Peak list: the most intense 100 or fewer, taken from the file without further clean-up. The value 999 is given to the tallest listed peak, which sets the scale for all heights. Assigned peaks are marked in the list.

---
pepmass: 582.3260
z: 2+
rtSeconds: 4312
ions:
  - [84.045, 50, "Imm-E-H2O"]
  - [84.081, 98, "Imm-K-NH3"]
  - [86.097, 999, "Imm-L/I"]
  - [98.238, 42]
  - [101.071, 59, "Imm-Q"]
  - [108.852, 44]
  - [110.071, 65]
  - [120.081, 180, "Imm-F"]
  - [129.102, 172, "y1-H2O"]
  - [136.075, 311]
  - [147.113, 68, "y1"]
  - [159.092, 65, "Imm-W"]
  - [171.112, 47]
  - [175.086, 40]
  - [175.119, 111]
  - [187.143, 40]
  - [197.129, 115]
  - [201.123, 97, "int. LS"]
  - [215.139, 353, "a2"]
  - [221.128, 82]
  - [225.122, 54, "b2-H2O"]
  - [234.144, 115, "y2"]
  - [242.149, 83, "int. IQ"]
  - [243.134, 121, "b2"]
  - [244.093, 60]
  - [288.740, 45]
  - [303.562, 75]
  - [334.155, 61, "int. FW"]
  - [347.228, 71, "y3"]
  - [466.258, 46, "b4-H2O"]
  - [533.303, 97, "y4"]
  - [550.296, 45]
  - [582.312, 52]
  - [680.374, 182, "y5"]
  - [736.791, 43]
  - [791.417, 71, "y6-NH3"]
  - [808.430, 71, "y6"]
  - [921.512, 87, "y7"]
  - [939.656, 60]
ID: EIIQFWLSK
How sure: 0.99
Modified residues: none; Molecular formula: C57H86N12O14; Share of listed intensity explained: 71%; Bond coverage: 7 of 8; Source protein: Amino acid transporter heavy chain SLC3A1 (SLC3A1, Q3SZF7); Taxon: Bos taurus

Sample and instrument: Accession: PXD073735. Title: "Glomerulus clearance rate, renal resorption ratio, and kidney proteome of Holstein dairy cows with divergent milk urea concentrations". The analysed material came from Bos taurus. The sample: strain: German Holstein; material: kidney cortex and medulla; medium: total mixed ration, 15% crude protein. Cleavage enzyme: trypsin. The instrument in this experiment was Q Exactive HF.